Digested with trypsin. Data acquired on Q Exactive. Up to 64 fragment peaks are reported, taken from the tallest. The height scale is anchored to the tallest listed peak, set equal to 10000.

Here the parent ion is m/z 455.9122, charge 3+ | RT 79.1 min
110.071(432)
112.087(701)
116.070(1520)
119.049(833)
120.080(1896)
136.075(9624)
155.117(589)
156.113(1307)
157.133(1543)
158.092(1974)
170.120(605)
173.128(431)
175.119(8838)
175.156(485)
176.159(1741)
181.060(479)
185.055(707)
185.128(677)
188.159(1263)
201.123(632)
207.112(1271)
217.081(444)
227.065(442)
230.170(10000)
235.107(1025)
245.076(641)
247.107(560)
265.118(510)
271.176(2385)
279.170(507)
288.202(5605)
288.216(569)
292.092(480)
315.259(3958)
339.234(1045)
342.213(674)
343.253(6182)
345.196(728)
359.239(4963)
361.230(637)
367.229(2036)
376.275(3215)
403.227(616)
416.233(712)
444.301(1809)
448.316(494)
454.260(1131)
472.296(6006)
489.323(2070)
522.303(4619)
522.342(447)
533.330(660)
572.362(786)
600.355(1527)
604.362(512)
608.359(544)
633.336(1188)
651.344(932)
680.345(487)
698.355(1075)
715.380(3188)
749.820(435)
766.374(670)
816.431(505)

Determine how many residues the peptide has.
The peptide has 9 residues.

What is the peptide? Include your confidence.
(+229.16)-LEQDEYALR
Confidence: 0.99

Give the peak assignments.
y1	175.119
y2	288.202
y3	359.239
y4	522.303
y5	651.344
y6	766.374
b1	343.253
b2	472.296
b3	600.355
b4	715.380
y1-17	158.092
y2-17	271.176
y3-17	342.213
y5-18	633.336
b4-17	698.355
a1	315.259
a2	444.301
a3	572.362
int(AL-28)	157.133
int(AL)	185.128
int(YA-28)	207.112
int(DE-28)	217.081
int(DE-18)	227.065
int(YA)	235.107
int(DE)	245.076
imm R-17	112.087
imm Y	136.075
tag ion	230.170

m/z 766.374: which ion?
m/z 766.374 is identified as y6, representing the last 6 residues (DEYALR), charge 1+.

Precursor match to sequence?
The calculated m/z comes out at 455.9119, for an error of +0.6 ppm.

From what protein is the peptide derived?
Trifunctional enzyme subunit beta, mitochondrial (HADHB, P55084), residues 239 to 247.